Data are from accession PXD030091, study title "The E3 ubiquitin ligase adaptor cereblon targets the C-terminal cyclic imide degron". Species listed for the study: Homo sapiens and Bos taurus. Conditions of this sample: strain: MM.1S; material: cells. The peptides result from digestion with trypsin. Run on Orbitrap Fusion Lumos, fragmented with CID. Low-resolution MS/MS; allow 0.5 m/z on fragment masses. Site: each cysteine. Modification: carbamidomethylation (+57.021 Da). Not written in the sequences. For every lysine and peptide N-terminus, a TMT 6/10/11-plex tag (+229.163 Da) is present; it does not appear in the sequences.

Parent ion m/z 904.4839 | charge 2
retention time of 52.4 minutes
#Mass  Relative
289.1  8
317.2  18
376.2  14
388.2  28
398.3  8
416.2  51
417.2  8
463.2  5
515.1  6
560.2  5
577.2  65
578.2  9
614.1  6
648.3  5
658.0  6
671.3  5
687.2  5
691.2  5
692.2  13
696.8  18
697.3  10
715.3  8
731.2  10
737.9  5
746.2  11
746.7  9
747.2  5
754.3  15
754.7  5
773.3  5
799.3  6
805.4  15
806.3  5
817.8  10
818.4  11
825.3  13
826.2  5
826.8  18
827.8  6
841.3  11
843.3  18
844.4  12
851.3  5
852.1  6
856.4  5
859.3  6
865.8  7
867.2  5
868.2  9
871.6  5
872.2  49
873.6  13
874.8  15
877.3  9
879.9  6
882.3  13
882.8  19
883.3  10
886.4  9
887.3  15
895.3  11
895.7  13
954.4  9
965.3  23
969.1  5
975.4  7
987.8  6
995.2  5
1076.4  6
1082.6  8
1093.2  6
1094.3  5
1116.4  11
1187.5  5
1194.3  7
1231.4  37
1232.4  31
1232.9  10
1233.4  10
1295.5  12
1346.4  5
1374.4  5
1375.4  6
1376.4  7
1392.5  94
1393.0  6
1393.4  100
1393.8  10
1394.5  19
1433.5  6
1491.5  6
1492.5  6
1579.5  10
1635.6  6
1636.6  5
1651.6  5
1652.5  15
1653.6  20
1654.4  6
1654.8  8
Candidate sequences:
* SVPTTQCLDNSK: 0.99
Modifications: only the fixed ones | Elemental formula: C70[13C]8H132N18[15N]2O26S | Calculated monoisotopic mass: 1806.9551 Da | Precursor error: -1.0 ppm | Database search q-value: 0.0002 | Protein: Proliferation marker protein Ki-67 (MKI67, P46013) | Location: 220-231 | Species: Homo sapiens | Neutral mass: 1806.953 Da
Assignments:
* 289.1 = a1
* 317.2 = b1
* 376.2 = y1
* 388.2 = a2
* 398.3 = b2-H2O
* 416.2 = b2
* 417.2 = b2 M+1
* 463.2 = y2
* 560.2 = y3-NH3
* 577.2 = y3
* 578.2 = y3 M+1
* 614.1 = b4
* 648.3 = y9++
* 687.2 = a5
* 692.2 = y4
* 696.8 = y10++
* 697.3 = b5-H2O
* 715.3 = b5
* 746.2 = y11++
* 805.4 = y5
* 806.3 = y5 M+1
* 825.3 = b6-H2O
* 843.3 = b6
* 844.4 = b6 M+1
* 895.3 = precursor-H2O++
* 965.3 = y6
* 975.4 = a7
* 1076.4 = y7-NH3
* 1116.4 = b8
* 1194.3 = y8
* 1231.4 = b9
* 1232.4 = b9 M+1
* 1295.5 = y9
* 1392.5 = y10
* 1491.5 = y11
* 1492.5 = y11 M+1